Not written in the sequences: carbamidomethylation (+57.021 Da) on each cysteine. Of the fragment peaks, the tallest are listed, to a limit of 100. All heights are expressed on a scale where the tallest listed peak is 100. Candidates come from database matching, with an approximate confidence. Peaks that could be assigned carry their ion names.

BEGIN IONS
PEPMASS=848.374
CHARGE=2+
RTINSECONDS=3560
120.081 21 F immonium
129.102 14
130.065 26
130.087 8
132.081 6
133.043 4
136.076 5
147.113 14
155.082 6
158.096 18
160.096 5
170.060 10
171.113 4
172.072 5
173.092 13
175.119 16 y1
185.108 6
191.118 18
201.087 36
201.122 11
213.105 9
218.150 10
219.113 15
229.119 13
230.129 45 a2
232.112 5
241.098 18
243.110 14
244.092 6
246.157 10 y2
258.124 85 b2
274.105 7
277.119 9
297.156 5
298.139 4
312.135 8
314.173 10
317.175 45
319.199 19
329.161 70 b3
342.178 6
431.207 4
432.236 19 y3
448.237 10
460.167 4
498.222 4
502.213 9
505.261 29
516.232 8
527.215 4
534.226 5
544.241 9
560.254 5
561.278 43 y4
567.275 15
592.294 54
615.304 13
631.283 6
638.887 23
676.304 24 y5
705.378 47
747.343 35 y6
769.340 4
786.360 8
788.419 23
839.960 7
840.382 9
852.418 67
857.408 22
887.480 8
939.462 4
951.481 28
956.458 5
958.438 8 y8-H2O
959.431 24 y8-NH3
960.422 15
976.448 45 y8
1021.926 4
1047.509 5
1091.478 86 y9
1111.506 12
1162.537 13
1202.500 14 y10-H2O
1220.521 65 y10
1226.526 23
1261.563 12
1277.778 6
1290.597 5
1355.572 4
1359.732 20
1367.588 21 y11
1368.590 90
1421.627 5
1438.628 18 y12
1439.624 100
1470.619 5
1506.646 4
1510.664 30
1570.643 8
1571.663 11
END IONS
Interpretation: WAAFEDQTADEWAR, probability 99%
Molecular formula: C76H102N20O25
Calculated mass: 1694.7325 Da
Explained intensity: 35%
Backbone bonds with an ion: 11 of 13
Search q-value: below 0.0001
Organism: Sordaria macrospora

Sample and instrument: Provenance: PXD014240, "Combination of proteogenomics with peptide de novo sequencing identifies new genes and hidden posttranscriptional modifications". The material is from Sordaria macrospora. Conditions of this sample: strain: R19027 (wild type); genotype: wild type; genome: PRJNA391581; material: mycelium; time: 7 days; medium: BMM liquid medium; method: trypsin digestion, pH 8. The protease used was trypsin.